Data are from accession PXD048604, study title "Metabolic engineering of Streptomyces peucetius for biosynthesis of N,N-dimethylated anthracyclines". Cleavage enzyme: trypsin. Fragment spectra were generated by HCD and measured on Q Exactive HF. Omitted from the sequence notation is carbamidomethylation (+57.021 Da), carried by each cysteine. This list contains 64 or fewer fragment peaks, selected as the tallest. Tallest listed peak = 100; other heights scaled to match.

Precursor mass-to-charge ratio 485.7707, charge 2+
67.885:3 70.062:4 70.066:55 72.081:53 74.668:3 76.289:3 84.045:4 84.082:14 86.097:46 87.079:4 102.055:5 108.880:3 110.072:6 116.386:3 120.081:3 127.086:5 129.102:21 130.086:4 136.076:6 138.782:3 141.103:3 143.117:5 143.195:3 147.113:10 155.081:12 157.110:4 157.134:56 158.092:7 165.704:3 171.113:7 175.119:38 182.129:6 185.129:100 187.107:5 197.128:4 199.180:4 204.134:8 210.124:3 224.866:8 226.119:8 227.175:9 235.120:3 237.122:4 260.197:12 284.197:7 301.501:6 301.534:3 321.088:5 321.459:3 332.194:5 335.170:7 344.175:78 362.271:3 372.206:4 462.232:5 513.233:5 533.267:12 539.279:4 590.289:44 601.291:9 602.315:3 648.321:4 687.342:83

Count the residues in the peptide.
It has 10 residues.

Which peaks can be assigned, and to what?
175.12 y1 | 462.23 y4 | 533.27 y5 | 590.29 y6 | 687.34 y7 | 344.18 y7++ | 185.13 b2 | 284.20 b3 | 157.11 y1-H2O | 158.09 y1-NH3 | 335.17 y7-H2O++ | 157.13 a2 | 127.09 PG-CO internal | 155.08 PG internal | 197.13 VP internal | 226.12 PGA internal | 513.23 PGATAD internal | 70.07 imm P | 72.08 imm V | 86.10 imm L/I

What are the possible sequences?
1) ALVPGATADR (confidence 0.99)

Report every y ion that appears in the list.
y1, y4, y5, y6 and y7.

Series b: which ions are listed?
b2 and b3.

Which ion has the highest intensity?
m/z 185.129 represents b2, namely the first 2 residues (AL), charge 1+.